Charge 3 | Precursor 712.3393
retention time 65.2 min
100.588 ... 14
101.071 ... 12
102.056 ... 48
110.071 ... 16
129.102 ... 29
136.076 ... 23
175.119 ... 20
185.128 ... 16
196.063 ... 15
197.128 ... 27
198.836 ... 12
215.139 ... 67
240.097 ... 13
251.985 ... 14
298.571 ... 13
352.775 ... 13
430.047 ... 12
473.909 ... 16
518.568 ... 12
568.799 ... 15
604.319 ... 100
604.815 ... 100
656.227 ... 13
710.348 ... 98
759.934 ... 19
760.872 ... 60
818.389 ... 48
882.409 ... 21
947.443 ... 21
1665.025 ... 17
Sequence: ELEQDTPDAPPRPTSYYR (90%)
Calculated mass: 2133.9967 Da
Error: -0.3 ppm
Share of listed intensity explained: 68%
Bonds covered: 7 of 17
Protein match: Peregrin (Brpf1, B2RRD7)
Species: Mus musculus
Observed mass: 2133.996 Da
Identified fragments: Q immonium = 101.07 | a1 = 102.06 | Y immonium = 136.08 | y1 = 175.12 | a2 = 215.14 | y9^2+ = 568.80 | y10^2+ = 604.32 | y10^2+ M+1 = 604.82 | y12^2+ = 710.35 | y13^2+ = 760.87 | y14^2+ = 818.39 | y15^2+ = 882.41

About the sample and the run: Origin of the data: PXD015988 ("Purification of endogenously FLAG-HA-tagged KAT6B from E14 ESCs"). The sample comes from Mus musculus. Sample details: strain: E14 embryonic stem cells; material: nuclear extract; genotype: endogenous N-terminal FLAG-HA-tagged Kat6b; treatment: FLAG affinity purification, bait KAT6B; extract: anti-FLAG pull-down eluate, in-gel trypsin digest. Digestion of the proteins employed trypsin. Which instrument and fragmentation? Orbitrap Fusion Lumos and HCD.